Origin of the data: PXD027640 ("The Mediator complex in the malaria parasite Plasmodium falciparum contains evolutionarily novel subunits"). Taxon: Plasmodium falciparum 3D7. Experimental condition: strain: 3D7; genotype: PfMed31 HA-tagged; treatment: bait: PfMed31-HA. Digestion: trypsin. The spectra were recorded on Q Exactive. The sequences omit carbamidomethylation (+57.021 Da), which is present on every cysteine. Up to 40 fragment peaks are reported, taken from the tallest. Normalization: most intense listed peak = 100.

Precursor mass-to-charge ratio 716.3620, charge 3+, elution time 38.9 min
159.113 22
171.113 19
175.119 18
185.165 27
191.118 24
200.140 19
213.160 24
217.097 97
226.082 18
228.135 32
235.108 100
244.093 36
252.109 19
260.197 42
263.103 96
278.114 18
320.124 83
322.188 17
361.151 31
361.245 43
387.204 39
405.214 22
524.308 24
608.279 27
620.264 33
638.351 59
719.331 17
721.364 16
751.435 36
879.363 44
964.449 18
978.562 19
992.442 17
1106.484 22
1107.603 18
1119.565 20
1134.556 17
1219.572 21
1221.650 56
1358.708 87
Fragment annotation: y2 260.197; y3 361.245; y4 524.308; y5 638.351; y6 751.435; y8 978.562; y9 1107.603; y10 1221.650; y11 1358.708; b2 263.103; b3 320.124; a2 235.108; internal GI 171.113; internal NI-28 200.140; internal EN-18 226.082; internal NI 228.135; internal EN 244.093; internal HN 252.109; internal NY 278.114
Peptide call: FDGIENIHNENLINYTLK - 99%
Chemical formula: C96H147N25O31 | Calculated mass: 2146.0695 Da | Precursor mass error: -2.5 ppm | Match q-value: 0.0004 | Protein match: Mediator of RNA polymerase II transcription subunit 4, putative (PF3D7_1465200, Q8IKI6) | Location: 66-83 | Organism: Plasmodium falciparum